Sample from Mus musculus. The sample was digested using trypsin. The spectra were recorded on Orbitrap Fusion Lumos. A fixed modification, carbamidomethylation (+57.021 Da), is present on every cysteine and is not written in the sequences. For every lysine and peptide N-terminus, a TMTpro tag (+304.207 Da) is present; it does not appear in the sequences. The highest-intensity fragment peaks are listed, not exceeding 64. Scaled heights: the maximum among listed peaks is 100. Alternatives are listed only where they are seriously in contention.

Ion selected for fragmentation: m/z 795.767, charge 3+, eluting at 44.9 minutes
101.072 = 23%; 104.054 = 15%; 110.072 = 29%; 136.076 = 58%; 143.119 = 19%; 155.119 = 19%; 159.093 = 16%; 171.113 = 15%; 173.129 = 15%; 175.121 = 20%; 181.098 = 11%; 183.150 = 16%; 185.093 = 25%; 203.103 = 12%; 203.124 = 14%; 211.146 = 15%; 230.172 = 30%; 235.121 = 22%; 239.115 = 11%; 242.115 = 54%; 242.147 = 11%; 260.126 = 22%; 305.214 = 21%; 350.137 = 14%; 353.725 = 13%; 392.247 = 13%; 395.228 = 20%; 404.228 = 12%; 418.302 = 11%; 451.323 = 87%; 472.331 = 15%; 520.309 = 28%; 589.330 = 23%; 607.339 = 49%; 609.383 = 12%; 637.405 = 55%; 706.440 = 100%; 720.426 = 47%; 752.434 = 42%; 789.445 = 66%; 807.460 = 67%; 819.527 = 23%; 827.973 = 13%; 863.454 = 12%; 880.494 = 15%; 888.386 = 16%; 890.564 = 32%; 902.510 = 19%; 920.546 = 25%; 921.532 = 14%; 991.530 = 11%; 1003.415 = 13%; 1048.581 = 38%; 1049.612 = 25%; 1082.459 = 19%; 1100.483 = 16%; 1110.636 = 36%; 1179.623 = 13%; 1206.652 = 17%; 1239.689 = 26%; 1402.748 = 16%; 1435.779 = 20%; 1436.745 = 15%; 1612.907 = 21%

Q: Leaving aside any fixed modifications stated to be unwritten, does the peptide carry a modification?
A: No, there is none to report.

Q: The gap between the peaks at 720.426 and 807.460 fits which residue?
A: The difference is 87.034, which corresponds to serine (S), residue mass 87.032.

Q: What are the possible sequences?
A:
1. SQSLSLQMPTQQDWK (prob. 0.99)

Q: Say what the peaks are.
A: imm. Q 101.072 | imm. M 104.054 | imm. W 159.093 | b1 392.247 | y1 451.323 | b2 520.309 | b3-H2O 589.330 | b3 607.339 | y2 637.405 | b4 720.426 | y3 752.434 | b5-H2O 789.445 | b5 807.460 | y4-NH3 863.454 | y4 880.494 | b6 920.546 | y5-NH3 991.530 | y7 1206.652

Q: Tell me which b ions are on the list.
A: b1, b2, b3, b4, b5 and b6.

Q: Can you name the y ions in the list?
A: y1, y2, y3, y4 and y7.

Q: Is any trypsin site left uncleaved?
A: It has none.

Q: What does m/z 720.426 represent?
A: At m/z 720.426 the ion is b4, which denotes the first 4 residues (SQSL), charge 1+.